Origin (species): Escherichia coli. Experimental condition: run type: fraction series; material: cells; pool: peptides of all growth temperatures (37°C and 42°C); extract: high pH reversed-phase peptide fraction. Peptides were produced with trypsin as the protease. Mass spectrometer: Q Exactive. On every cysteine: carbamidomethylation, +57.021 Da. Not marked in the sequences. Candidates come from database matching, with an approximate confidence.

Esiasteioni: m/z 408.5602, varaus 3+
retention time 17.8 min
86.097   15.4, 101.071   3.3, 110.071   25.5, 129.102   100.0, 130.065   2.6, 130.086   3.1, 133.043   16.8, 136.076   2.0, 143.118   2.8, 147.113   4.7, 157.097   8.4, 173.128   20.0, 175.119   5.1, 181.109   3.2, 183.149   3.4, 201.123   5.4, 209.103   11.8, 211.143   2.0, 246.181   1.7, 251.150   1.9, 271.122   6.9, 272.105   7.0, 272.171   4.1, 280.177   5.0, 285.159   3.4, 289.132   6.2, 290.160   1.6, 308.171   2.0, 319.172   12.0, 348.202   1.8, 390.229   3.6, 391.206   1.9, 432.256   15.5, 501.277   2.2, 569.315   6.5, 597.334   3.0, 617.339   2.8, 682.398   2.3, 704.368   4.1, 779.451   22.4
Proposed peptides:
- GVCKPLHLGSR (99%)
PTMs: only the fixed ones; Elemental formula: C52H90N18O14S; Theoretical neutral mass: 1222.6605 Da; Mass error: -1.4 ppm; Explained intensity: 72%; Backbone bonds with an ion: 7 of 10; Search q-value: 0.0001; Observed mass: 1222.659 Da; Order not shown by the fragments: G1-V2, C3-K4, G9-S10
Peak labels:
  129.102 a2
  110.071 imm(H)
  779.451 y7
  133.043 imm(C(cam))
  432.256 y4
  86.097 imm(L/I)
  319.172 y3
  157.097 b2
  569.315 y5
  289.132 a3
  175.119 y1
  390.229 y7²⁺
  285.159 y5²⁺
  183.149 internal-PL-CO
  682.398 y6
  308.171 internal-HLG
  211.143 internal-PL
  251.150 internal-LH
  348.202 internal-PLH